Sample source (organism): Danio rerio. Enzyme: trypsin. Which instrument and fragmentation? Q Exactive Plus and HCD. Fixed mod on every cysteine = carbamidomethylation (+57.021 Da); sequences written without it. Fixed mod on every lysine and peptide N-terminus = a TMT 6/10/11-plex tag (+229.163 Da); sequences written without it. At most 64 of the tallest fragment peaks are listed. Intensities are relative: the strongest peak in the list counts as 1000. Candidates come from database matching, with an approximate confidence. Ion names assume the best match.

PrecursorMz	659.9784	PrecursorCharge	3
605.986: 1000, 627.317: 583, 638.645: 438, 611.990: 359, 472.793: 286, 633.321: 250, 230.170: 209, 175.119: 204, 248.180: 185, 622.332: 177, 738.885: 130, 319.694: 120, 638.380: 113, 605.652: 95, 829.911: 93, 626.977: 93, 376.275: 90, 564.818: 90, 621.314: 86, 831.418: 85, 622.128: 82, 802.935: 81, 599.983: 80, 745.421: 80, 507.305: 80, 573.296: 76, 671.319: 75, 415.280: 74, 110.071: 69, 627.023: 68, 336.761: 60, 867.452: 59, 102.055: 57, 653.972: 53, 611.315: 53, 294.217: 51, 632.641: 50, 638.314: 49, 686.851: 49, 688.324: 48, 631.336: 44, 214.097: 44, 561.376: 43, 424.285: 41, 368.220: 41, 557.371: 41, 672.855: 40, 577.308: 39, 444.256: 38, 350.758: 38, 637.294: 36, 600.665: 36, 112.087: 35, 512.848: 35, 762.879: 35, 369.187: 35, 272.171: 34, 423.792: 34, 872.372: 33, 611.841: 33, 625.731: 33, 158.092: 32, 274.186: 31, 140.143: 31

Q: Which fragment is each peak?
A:
627.317	precursor-H3PO4 3+
638.645	precursor-CH4SO 3+
472.793	b4 2+
230.170	tag ion
175.119	y1
622.332	b7-H3PO4 2+
564.818	b6-H3PO4 2+
507.305	b5-H3PO4 2+
573.296	y5-CH4SO
671.319	b7 2+
415.280	b3 2+
102.055	E immonium
653.972	precursor-H2O 3+
294.217	b1 2+
686.851	b8-H3PO4 2+
688.324	y6-CH4SO
444.256	y4-CH4SO
350.758	b2 2+
637.294	y5
112.087	R-NH3 immonium
158.092	y1-NH3
274.186	y2

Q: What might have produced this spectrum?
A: KIEDS(ph)DDEM(ox)SVR
Conf.: 99%

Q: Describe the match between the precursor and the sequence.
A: That is an error of -1.7 ppm, since the calculated m/z is 659.9795.

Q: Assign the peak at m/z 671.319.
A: The ion b7 2+ gives the peak at m/z 671.319; it corresponds to the first 7 residues (KIEDSDD), charge 2+.

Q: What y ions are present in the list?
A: y1, y2 and y5.

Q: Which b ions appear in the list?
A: b1, b2, b3, b4 and b7.